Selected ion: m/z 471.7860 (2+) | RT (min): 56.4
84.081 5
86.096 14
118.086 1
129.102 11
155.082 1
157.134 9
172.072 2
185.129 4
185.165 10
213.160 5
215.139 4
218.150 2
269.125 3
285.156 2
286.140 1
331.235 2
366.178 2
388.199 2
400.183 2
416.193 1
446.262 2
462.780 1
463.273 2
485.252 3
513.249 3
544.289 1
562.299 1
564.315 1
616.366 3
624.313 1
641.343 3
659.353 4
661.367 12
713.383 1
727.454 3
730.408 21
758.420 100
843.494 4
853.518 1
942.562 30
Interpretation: VLNGIDLKA
Match confidence: firm, 99%
Bond coverage: 7 of 8
Observed mass: 941.557 Da
Peak identities:
84.081 5 K-NH3 immonium
86.096 14 L/I immonium
118.086 1 none
129.102 11 none
155.082 1 none
157.134 9 none
172.072 2 none
185.129 4 none
185.165 10 a2
213.160 5 b2
215.139 4 none
218.150 2 y2
269.125 3 none
285.156 2 int. LNG
286.140 1 int. GID
331.235 2 y3
366.178 2 none
388.199 2 none
400.183 2 int. NGID
416.193 1 none
446.262 2 y4
462.780 1 precursor-H2O^2
463.273 2 precursor-NH3^2
485.252 3 none
513.249 3 none
544.289 1 none
562.299 1 none
564.315 1 none
616.366 3 y6
624.313 1 none
641.343 3 none
659.353 4 none
661.367 12 none
713.383 1 y7-NH3
727.454 3 none
730.408 21 y7
758.420 100 none
843.494 4 y8
853.518 1 b8
942.562 30 precursor

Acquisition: Sample origin: Homo sapiens. Recorded for this sample: run type: fraction series; strain: SK-N-MC expressing HLA-A*02:01; material: cells; health: Ewing sarcoma; treatment: untreated; extract: HLA class I peptides (bb7.2 immunoprecipitation); fraction: 9. A protease was not used on the sample before the peptides were measured. MS instrument: Orbitrap Fusion.